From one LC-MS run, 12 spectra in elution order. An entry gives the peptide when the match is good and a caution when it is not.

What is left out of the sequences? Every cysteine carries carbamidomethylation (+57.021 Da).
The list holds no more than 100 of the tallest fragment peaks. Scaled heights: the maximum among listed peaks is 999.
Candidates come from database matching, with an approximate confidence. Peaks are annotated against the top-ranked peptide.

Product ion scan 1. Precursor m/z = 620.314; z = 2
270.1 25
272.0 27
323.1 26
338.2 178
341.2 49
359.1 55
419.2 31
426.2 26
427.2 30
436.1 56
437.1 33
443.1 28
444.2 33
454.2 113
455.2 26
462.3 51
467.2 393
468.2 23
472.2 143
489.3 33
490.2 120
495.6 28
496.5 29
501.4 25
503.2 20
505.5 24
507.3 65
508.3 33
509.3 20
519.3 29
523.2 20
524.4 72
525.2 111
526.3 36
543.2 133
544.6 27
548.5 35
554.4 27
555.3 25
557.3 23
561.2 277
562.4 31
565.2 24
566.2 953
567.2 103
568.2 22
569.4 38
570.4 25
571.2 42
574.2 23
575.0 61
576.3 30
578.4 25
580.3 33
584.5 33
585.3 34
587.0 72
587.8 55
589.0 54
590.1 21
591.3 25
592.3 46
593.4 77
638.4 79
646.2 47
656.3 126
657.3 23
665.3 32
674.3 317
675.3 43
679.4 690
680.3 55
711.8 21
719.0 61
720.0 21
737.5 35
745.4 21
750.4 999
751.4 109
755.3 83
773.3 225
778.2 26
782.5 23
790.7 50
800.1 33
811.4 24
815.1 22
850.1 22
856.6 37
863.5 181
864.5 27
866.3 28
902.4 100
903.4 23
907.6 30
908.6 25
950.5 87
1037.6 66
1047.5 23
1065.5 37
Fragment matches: 338.2 = y2 +YR; 467.2 = y3 +E; 566.2 = y4 +V; 679.4 = y5 +I; 750.4 = y6 +A; 863.5 = y7 +L; 950.5 = y8 +S; 1037.6 = y9 +S; 490.2 = b5; 561.2 = b6 +A; 674.3 = b7 +I; 773.3 = b8 +V; 902.4 = b9 +E; 1065.5 = b10 +Y; 272.0 = b3-H2O; 359.1 = b4-H2O; 472.2 = b5-H2O; 543.2 = b6-H2O; 656.3 = b7-H2O; 755.3 = b8-H2O; 1047.5 = b10-H2O; 468.2 = y3 13C; 562.4 = b6 13C; 567.2 = y4 13C; 675.3 = b7 13C; 680.3 = y5 13C; 751.4 = y6 13C; 864.5 = y7 13C; 903.4 = b9 13C
Candidates, best first:
1. N(deam)SSSLAIVEYR (prob. 0.99)
PTMs: deamidation on N1
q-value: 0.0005
Protein match: Large ribosomal subunit protein uL10 (rplJ, Q5ZZR9)
Neutral mass: 1238.613 Da
Stretches of unproven order: N1-S2

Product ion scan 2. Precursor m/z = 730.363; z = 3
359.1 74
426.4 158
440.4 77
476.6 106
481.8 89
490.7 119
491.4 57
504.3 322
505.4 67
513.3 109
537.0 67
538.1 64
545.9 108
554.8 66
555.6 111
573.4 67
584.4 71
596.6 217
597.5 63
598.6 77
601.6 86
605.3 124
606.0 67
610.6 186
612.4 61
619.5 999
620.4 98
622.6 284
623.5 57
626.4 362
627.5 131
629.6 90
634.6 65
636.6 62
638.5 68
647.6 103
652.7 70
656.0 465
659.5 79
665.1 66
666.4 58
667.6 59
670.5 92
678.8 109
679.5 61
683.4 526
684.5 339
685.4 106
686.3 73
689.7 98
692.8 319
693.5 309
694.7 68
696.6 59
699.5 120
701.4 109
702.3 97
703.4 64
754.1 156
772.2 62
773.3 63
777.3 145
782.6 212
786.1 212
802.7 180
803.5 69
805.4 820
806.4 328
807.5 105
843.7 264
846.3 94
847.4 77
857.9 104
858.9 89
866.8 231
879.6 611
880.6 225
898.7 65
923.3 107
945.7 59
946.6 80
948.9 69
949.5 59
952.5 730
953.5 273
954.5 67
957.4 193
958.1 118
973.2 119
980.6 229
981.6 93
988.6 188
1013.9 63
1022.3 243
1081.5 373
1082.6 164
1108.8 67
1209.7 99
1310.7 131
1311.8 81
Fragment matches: 504.3 = y4; 805.4 = y6 +WD; 952.5 = y7 +F; 1081.5 = y8 +E; 605.3 = y9²⁺ +Q; 1310.7 = y10 +T; 656.0 = y10²⁺; 754.1 = y12²⁺ +PV; 782.6 = y13²⁺ +G; 513.3 = b4; 626.4 = b5 +L; 683.4 = b6 +G; 879.6 = b8 +PV; 440.4 = b8²⁺; 980.6 = b9 +T; 490.7 = b9²⁺; 1108.8 = b10 +Q; 692.8 = b12²⁺ +EF; 786.1 = b13²⁺ +W; 843.7 = b14²⁺ +D; 957.4 = b16²⁺ +N(deam)L; 1022.3 = b17²⁺ +E; 481.8 = b9-H2O²⁺; 545.9 = b10-H2O²⁺; 619.5 = b11²⁺ or y5; 1209.7 = y9 or a11; 505.4 = y4 13C; 627.5 = b5 13C; 806.4 = y6 13C; 880.6 = b8 13C; 953.5 = y7 13C; 981.6 = b9 13C; 1082.6 = y8 13C; 1311.8 = y10 13C
Candidates, best first:
1. VREQLGPVTQEFWDN(deam)LEK (prob. 0.95)
PTMs: deamidation on N15
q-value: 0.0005
Protein match: Apolipoprotein A-I (APOA1, P15497)
Neutral mass: 2188.067 Da
Stretches of unproven order: V1-Q4, P7-V8, N15-L16

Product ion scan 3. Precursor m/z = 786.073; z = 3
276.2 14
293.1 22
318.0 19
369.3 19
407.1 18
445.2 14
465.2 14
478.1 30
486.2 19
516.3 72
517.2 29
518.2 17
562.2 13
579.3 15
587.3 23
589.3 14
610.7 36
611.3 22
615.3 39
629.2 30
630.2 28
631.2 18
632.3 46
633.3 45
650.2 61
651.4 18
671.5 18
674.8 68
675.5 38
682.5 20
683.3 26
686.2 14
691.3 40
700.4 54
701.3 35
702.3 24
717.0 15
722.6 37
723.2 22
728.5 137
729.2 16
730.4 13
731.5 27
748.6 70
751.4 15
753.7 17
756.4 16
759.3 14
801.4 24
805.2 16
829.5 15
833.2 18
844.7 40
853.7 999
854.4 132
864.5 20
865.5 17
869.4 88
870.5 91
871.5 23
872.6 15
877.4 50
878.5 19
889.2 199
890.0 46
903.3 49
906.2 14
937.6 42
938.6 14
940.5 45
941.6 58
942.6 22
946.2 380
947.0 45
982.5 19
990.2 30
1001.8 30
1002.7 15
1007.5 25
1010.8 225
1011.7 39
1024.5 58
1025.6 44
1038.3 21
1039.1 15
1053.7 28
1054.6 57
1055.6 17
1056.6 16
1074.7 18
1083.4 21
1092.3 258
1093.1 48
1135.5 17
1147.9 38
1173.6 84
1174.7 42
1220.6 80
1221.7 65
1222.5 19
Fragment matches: 691.3 = y6; 877.4 = y7 +W; 1024.5 = y8 +F; 1220.6 = y10 +PV; 748.6 = y12²⁺ +FK; 853.7 = y14²⁺ +PI; 889.2 = y15²⁺ +A; 946.2 = y16²⁺ +N; 1010.8 = y17²⁺ +E; 1092.3 = y18²⁺ +Y; 728.5 = y18³⁺; 650.2 = b6; 940.5 = b16²⁺; 632.3 = b6-H2O; 651.4 = b6 13C; 878.5 = y7 13C; 1025.6 = y8 13C; 1221.7 = y10 13C
Candidates, best first:
1. ATYENAPIFKPVFWNTVTEK at M+1 (prob. 0.99)
PTMs: none
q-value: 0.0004
Protein match: Uncharacterized protein (mhp565, Q5ZZZ2)
Neutral mass: 2355.197 Da (M+1 peak)
Stretches of unproven order: A1-T2, P7-I8, F9-K10, P11-V12, N15-T16, V17-K20

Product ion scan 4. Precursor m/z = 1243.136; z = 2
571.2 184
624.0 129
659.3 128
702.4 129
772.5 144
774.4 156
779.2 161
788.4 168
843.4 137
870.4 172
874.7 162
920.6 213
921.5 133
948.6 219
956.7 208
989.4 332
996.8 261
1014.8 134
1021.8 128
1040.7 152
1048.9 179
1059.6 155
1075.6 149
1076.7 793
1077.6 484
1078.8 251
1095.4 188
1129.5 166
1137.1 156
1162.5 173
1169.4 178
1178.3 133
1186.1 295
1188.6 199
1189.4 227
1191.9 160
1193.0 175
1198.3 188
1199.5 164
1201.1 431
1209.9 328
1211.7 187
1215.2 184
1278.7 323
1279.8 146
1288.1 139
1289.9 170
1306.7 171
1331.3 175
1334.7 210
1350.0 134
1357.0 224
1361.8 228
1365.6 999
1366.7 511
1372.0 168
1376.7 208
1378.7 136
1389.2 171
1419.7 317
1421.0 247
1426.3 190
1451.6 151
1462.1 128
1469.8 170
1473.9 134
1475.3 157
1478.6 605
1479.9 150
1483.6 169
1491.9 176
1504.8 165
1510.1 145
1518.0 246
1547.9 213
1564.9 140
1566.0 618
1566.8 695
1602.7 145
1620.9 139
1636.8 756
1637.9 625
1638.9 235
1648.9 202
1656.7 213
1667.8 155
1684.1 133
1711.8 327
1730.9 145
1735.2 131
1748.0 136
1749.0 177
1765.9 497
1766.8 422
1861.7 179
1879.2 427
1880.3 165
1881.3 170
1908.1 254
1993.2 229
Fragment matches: 920.6 = y8; 1076.7 = y9 +R; 1278.7 = y11 +SD; 1365.6 = y12 +S; 1478.6 = y13 +L; 1566.0 = y14 +S; 1636.8 = y15 +A; 1765.9 = y16 +E; 1879.2 = y17 +L; 1564.9 = b14; 1711.8 = b15 +F; 1908.1 = b17 +PV; 1059.6 = y9-NH3; 702.4 = b6-NH3; 989.4 = b9-NH3; 1188.6 = b11-H2O; 921.5 = y8 13C; 1077.6 = y9 13C; 1279.8 = y11 13C; 1366.7 = y12 13C; 1566.8 = y14 13C; 1637.9 = y15 13C; 1766.8 = y16 13C; 1880.3 = y17 13C
Candidates, best first:
1. NYQSLLEASLSSDRFPVTSLEK at M+1 (prob. 0.99)
PTMs: none
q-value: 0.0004
Protein match: Oligopeptidase F (pepF, Q600D5)
Neutral mass: 2484.257 Da (M+1 peak)
Stretches of unproven order: N1-L5, S12-D13, P16-V17, T18-K22

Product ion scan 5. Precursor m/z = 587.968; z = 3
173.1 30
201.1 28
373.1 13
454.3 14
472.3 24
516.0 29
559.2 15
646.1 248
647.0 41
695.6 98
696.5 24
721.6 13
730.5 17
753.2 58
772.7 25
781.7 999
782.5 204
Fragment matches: 730.5 = y6; 516.0 = y9²⁺ +NDA; 646.1 = y11²⁺ +FI; 695.6 = y12²⁺ +V; 753.2 = y13²⁺ +D; 781.7 = y14²⁺ +G; 201.1 = b2 +SL; 373.1 = b4 +GD; 472.3 = b5 +V; 173.1 = a2
Candidates, best first:
1. SLGDVFINDAFGTLHR (prob. 0.90)
PTMs: none
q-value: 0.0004
Protein match: Phosphoglycerate kinase (pgk, Q7WZ28)
Neutral mass: 1760.882 Da
Stretches of unproven order: S1-L2, F6-I7, N8-A10, F11-R16

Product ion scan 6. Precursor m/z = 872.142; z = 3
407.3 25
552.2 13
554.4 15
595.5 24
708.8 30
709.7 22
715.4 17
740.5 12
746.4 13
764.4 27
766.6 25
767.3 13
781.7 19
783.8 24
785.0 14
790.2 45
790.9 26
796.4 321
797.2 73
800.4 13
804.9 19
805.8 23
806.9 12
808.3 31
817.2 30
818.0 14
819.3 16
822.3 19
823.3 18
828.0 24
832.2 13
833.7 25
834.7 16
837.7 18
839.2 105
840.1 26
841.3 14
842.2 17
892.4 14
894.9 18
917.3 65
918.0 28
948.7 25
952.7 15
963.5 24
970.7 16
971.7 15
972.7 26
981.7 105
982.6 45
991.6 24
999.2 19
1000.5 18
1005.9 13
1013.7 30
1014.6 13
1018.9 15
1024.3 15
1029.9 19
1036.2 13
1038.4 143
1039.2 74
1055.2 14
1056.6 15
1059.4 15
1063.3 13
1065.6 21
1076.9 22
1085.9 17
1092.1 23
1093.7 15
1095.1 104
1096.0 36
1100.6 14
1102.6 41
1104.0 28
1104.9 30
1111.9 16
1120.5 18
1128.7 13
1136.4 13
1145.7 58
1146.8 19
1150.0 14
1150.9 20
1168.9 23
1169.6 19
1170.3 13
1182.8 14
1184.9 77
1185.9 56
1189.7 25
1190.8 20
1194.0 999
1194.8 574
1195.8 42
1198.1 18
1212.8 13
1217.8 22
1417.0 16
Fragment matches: 407.3 = y3 +EMK; 1102.6 = y9; 1189.7 = y10 +S; 1095.1 = y19²⁺; 1145.7 = y20²⁺ +T; 1194.0 = y21²⁺ +P; 839.2 = y22³⁺ +K; 981.7 = b9; 963.5 = b9-H2O; 1065.6 = b10-NH3; 796.4 = y21³⁺ or b15-H2O²⁺; 1038.4 = b19-H2O²⁺ or y18²⁺; 1190.8 = y10 13C
Candidates, best first:
1. VKPTILESITDN(deam)ISPIKIEDEMK (prob. 0.70)
2. VKPTILESITDNISPIKIEDEMK at M+1 (prob. 0.20)
Protein match: DNA topoisomerase (ATP-hydrolyzing) (gyrA, Q600B1)
Neutral mass: 2613.404 Da

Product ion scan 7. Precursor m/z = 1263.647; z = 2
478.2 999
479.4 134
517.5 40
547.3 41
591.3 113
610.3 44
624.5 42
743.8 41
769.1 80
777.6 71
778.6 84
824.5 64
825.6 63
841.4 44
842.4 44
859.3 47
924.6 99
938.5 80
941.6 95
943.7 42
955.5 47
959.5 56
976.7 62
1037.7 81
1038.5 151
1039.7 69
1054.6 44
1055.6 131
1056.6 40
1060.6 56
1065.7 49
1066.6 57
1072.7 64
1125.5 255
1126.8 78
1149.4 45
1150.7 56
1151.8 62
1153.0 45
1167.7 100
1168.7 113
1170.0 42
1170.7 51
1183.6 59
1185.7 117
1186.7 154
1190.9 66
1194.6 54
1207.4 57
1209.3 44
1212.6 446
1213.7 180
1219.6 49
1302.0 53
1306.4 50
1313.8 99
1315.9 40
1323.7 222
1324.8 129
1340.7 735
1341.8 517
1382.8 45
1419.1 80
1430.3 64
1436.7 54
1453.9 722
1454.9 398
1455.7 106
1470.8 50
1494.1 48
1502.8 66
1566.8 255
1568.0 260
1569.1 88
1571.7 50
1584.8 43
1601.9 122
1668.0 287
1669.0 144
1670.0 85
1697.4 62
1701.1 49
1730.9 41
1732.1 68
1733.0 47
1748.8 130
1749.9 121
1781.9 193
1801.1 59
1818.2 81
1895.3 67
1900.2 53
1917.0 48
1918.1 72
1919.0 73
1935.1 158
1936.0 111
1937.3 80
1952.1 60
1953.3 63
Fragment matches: 478.2 = y4; 591.3 = y5 +I; 777.6 = y6 +W; 924.6 = y7 +F; 1038.5 = y8 +N; 1125.5 = y9 +S; 1212.6 = y10 +S; 1340.7 = y11 +Q; 1453.9 = y12 +I; 1566.8 = y13 +L; 1668.0 = y14 +T; 1952.1 = y17 +GNL; 976.7 = y17²⁺; 959.5 = b10; 1072.7 = b11 +L; 1185.7 = b12 +I; 1313.8 = b13 +Q; 1601.9 = b16 +SSN; 1748.8 = b17 +F; 1194.6 = y10-H2O; 1323.7 = y11-NH3; 841.4 = b9-NH3; 941.6 = b10-H2O; 1054.6 = b11-H2O; 1055.6 = b11-NH3; 1167.7 = b12-H2O; 1168.7 = b12-NH3; 1382.8 = b14-H2O; 1470.8 = b15-NH3; 1584.8 = b16-NH3; 1730.9 = b17-H2O; 1917.0 = b18-H2O; 1918.1 = b18-NH3; 1935.1 = b18 or y17-NH3; 479.4 = y4 13C; 1039.7 = y8 13C; 1056.6 = b11-NH3 13C; 1213.7 = y10 13C; 1324.8 = y11-NH3 13C; 1341.8 = y11 13C; 1454.9 = y12 13C; 1568.0 = y13 13C; 1669.0 = y14 13C; 1749.9 = b17 13C; 1919.0 = b18-NH3 13C; 1953.3 = y17 13C
Candidates, best first:
1. MVSAQGGNLTLIQSSNFWIPAYK at M+1 (prob. 0.99)
PTMs: none
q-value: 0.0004
Protein match: Pyrimidine-nucleoside phosphorylase (deoA, Q601A4)
Neutral mass: 2525.279 Da (M+1 peak)
Stretches of unproven order: M1-G6, G7-L9, P20-K23

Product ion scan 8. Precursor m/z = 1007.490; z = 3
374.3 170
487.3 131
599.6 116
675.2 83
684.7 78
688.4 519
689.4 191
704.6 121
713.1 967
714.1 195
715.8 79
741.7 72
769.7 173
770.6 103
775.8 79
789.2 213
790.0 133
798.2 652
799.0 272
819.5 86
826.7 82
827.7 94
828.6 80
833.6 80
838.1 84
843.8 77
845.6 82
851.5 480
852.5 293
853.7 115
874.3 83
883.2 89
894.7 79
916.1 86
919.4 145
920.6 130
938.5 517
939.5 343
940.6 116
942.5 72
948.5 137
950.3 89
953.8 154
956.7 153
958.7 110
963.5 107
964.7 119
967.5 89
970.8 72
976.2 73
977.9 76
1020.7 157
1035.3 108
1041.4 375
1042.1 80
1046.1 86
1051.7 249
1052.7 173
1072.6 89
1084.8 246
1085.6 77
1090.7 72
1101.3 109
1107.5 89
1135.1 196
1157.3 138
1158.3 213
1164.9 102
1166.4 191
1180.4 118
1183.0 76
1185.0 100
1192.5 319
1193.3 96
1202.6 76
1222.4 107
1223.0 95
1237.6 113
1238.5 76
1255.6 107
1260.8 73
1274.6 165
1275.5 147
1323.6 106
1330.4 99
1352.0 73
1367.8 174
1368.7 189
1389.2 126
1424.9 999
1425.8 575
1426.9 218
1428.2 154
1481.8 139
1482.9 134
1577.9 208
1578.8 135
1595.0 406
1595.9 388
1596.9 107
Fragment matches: 688.4 = y6; 851.5 = y7 +Y; 938.5 = y8 +S; 1051.7 = y9 +I; 1424.9 = y12 +PFE; 713.1 = y12²⁺; 769.7 = y13²⁺ +I; 826.7 = y14²⁺ +N; 883.2 = y15²⁺ +I; 956.7 = y16²⁺ +F; 1101.3 = y19²⁺ +N(deam)SS; 1223.0 = y21²⁺ +DQ; 1323.6 = y23²⁺ +NS; 819.5 = b7; 1255.6 = b11; 1368.7 = b12 +I; 798.2 = b14²⁺ +NI; 1041.4 = b18²⁺; 1090.7 = b10-H2O; 1237.6 = b11-H2O; 976.2 = b17-H2O²⁺; 920.6 = b16²⁺ or y8-H2O; 689.4 = y6 13C; 852.5 = y7 13C; 939.5 = y8 13C; 1052.7 = y9 13C; 1425.8 = y12 13C
Candidates, best first:
1. INFNSDQN(deam)SSFINIPFEISYPLDSEK at M+1 (prob. 0.55)
2. IN(deam)FNSDQNSSFINIPFEISYPLDSEK at M+1 (prob. 0.15)
3. INFN(deam)SDQNSSFINIPFEISYPLDSEK at M+1 (prob. 0.10)
4. none of these (prob. 0.20)
Neutral mass: 3019.448 Da (M+1 peak)

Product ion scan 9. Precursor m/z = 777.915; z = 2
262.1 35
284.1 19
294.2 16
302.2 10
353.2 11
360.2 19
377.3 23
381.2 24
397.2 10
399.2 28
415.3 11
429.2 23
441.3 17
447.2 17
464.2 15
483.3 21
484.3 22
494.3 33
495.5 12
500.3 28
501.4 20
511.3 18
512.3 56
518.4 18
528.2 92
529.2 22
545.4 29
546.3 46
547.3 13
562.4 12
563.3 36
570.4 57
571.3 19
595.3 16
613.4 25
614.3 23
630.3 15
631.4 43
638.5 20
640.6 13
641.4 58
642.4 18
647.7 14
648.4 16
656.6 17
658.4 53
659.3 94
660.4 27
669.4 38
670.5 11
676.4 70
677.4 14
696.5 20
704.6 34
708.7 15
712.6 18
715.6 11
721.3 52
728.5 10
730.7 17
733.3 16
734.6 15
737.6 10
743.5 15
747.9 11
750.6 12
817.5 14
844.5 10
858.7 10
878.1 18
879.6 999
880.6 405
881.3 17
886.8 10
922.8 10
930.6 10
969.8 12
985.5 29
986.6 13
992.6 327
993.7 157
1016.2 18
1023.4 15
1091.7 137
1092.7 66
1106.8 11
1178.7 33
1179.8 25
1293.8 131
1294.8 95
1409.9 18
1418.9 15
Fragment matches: 570.4 = y4; 669.4 = y5 +V; 879.6 = y7 +PI; 992.6 = y8 +I; 1091.7 = y9 +V; 1178.7 = y10 +S; 1293.8 = y11 +N(deam); 704.6 = y12²⁺ +N; 262.1 = b2 +FN; 377.3 = b3 +N(deam); 563.3 = b5 +SV; 676.4 = b6 +I; 985.5 = b9 +PIV; 638.5 = y11-H2O²⁺; 545.4 = b5-H2O; 546.3 = b5-NH3; 658.4 = b6-H2O; 659.3 = b6-NH3; 547.3 = b5-NH3 13C; 571.3 = y4 13C; 660.4 = b6-NH3 13C; 670.5 = y5 13C; 677.4 = b6 13C; 880.6 = y7 13C; 986.6 = b9 13C; 993.7 = y8 13C; 1092.7 = y9 13C; 1179.8 = y10 13C; 1294.8 = y11 13C
Candidates, best first:
1. FNN(deam)SVIPIVEFFK (prob. 0.95)
PTMs: deamidation on N3
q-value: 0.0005
Protein match: Adenylate kinase (adk, Q601J4)
Neutral mass: 1553.815 Da
Stretches of unproven order: P7-I8, E10-K13

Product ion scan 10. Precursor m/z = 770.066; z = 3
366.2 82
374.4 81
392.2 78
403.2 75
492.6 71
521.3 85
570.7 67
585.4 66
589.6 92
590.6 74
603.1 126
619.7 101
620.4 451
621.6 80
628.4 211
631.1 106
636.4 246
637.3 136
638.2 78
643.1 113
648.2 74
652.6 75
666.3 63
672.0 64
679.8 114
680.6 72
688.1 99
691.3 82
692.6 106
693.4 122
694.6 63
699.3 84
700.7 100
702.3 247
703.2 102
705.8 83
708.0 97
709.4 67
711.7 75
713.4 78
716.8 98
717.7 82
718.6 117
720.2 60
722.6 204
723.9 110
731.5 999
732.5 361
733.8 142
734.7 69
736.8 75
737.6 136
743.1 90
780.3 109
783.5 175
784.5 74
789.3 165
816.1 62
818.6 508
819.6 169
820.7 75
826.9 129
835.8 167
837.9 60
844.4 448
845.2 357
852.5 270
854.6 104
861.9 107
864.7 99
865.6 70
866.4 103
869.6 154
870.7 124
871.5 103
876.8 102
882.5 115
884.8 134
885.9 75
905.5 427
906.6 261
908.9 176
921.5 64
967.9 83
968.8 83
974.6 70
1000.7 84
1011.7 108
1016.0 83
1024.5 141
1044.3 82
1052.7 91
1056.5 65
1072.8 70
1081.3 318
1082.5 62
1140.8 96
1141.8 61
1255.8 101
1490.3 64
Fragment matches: 374.4 = y3 +NLK; 731.5 = y6 +PFL; 366.2 = y6²⁺; 818.6 = y7 +S; 905.5 = y8 +S; 1052.7 = y9 +F; 722.6 = y12²⁺ +FED; 844.4 = y14²⁺ +PF; 908.9 = y15²⁺ +Q; 620.4 = b5; 864.7 = b7 +PF; 1011.7 = b8 +F; 1140.8 = b9 +E; 1255.8 = b10 +D; 628.4 = b10²⁺; 702.3 = b11²⁺ +F; 789.3 = b13²⁺ +SS; 967.9 = b16²⁺ +PFL; 1024.5 = b17²⁺ +N; 1081.3 = b18²⁺ +L; 621.6 = b5 13C; 732.5 = y6 13C; 819.6 = y7 13C; 865.6 = b7 13C; 906.6 = y8 13C; 1141.8 = b9 13C
Candidates, best first:
1. KYSLQPFFEDFSSPFLNLK at M+1 (prob. 0.99)
PTMs: none
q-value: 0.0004
Protein match: Protein GrpE (grpE, Q602D9)
Neutral mass: 2307.176 Da (M+1 peak)
Stretches of unproven order: K1-L4, P6-F7, P14-L16

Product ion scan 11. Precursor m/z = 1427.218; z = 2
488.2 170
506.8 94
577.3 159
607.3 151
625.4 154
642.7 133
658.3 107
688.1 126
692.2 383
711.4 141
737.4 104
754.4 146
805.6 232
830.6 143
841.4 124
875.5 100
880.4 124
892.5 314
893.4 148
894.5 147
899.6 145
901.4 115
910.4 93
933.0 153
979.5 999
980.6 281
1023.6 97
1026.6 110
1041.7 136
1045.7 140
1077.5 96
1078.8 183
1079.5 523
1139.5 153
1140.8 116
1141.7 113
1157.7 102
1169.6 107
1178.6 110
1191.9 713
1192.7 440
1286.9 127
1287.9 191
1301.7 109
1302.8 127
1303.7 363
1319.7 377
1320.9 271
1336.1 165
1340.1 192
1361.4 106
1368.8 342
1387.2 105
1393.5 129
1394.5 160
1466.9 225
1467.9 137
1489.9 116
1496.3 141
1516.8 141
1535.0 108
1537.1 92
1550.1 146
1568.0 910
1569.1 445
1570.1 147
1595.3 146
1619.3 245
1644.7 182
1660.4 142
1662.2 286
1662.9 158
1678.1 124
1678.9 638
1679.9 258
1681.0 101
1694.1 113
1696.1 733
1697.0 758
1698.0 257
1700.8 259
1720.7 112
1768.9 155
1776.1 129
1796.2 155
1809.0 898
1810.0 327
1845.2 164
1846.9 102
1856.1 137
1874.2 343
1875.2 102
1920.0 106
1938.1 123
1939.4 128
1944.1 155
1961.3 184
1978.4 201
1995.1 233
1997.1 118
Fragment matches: 577.3 = y5; 692.2 = y6 +D; 805.6 = y7 +I; 892.5 = y8 +S; 979.5 = y9 +S; 1078.8 = y10 +V; 1191.9 = y11 +I; 1319.7 = y12 +Q; 1466.9 = y13 +F; 1568.0 = y14 +T; 1696.1 = y15 +Q; 1809.0 = y16 +I; 1938.1 = y17 +E; 1995.1 = y18 +G; 1041.7 = y19²⁺ +S; 1157.7 = b11; 1874.2 = b17; 1961.3 = b18 +S; 875.5 = y8-NH3; 1302.8 = y12-NH3; 625.4 = b6-NH3; 754.4 = b7-NH3; 841.4 = b8-NH3; 1026.6 = b10-H2O; 1368.8 = b13-H2O; 1516.8 = b14-NH3; 1856.1 = b17-H2O; 1944.1 = b18-NH3; 830.6 = a8; 893.4 = y8 13C; 980.6 = y9 13C; 1467.9 = y13 13C; 1569.1 = y14 13C; 1697.0 = y15 13C; 1810.0 = y16 13C; 1875.2 = b17 13C
Candidates, best first:
1. VSLENVESGEIQTFQIVSSIDADPFK at M+1 (prob. 0.95)
PTMs: none
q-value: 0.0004
Protein match: Transcription elongation factor GreA (greA, Q5ZZL8)
Neutral mass: 2852.421 Da (M+1 peak)
Stretches of unproven order: V1-E7, A22-K26

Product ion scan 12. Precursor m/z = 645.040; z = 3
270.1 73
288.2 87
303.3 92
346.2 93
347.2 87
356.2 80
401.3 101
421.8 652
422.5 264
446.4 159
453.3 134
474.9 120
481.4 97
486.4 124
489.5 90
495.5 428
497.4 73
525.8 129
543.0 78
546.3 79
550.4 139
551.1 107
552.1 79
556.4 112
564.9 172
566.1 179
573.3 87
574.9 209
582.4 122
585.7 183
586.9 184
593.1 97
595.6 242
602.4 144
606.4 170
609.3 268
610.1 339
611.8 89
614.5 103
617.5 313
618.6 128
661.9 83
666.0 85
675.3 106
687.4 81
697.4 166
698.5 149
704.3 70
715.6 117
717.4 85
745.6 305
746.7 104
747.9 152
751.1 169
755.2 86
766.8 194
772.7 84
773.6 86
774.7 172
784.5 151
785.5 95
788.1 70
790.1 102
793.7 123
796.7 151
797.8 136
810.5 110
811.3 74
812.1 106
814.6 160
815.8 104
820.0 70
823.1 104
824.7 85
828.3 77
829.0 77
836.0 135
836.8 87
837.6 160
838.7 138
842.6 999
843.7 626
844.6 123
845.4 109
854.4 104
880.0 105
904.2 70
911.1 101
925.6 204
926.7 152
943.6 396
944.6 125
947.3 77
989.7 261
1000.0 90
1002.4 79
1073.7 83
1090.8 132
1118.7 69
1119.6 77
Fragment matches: 446.4 = y4; 745.6 = y7 +VSI; 842.6 = y8 +P; 421.8 = y8²⁺; 989.7 = y9 +F; 495.5 = y9²⁺; 1118.7 = y10 +E; 666.0 = y12²⁺ +LV; 766.8 = y14²⁺ +NS; 823.1 = y15²⁺ +I; 288.2 = b3 +SSL; 401.3 = b4 +I; 602.4 = b6 +NS; 715.6 = b7 +L; 814.6 = b8 +V; 943.6 = b9 +E; 793.7 = b15²⁺; 497.4 = b5-H2O; 925.6 = b9-H2O; 746.7 = y7 13C; 843.7 = y8 13C; 926.7 = b9-H2O 13C; 944.6 = b9 13C
Candidates, best first:
1. SSLINSLVEFPVSIVSLK at M+1 (prob. 0.99)
PTMs: none
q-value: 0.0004
Protein match: GTPase Era (era, Q601H6)
Neutral mass: 1932.098 Da (M+1 peak)
Stretches of unproven order: S1-L3, N5-S6, V12-I14, S16-K18

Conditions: Species in the dataset: Mesomycoplasma hyopneumoniae 232 and Mycoplasma feriruminatoris. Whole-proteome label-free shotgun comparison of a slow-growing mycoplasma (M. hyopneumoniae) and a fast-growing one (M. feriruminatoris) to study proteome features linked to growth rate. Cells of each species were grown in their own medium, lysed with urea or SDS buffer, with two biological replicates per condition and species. The sample was digested using trypsin. The mass spectrometer used was LTQ Orbitrap Velos, with CID as the fragmentation method. Fragment masses are of low resolution, good to about 0.5 m/z.